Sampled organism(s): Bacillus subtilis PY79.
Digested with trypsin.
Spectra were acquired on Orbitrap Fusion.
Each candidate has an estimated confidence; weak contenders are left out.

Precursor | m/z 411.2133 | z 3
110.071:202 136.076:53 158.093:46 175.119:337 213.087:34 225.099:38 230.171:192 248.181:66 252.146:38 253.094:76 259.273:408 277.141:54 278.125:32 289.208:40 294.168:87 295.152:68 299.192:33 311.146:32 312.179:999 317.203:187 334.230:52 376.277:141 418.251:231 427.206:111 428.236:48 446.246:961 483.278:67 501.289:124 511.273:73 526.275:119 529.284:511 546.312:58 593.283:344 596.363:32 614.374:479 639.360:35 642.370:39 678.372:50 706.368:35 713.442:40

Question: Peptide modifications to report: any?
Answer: Yes, the peptide is modified: a TMT 6/10/11-plex tag on the N-terminus and oxidation on M3.

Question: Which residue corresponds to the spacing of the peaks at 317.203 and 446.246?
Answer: The distance between the peaks is 129.043, which fits the residue mass of glutamate (E), 129.043.

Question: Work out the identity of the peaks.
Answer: y2 = 312.179, b2 = 446.246, b3-CH4SO = 529.284, b3 = 593.283, y1 = 175.119, a2 = 418.251, imm(H) = 110.071, tag ion = 230.171, b1 = 317.203, y4 = 526.275, y3 = 427.206, y2-H2O = 294.168, internal DH = 253.094, y2-NH3 = 295.152, a4 = 678.372, b2-H2O = 428.236, y1-NH3 = 158.093, a1 = 289.208, b4-CH4SO = 642.370, internal DH-CO = 225.099, y5 = 639.360, b4 = 706.368

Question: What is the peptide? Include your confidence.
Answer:
- (+229.16)-SEM(+15.99)IVDHR 99%

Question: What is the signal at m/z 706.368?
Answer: The peak at m/z 706.368 is b4: the first 4 residues (SEMI), charge 1+.

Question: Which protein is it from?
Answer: UPF0358 protein YlaN (ylaN, O07638), residues 3 to 10.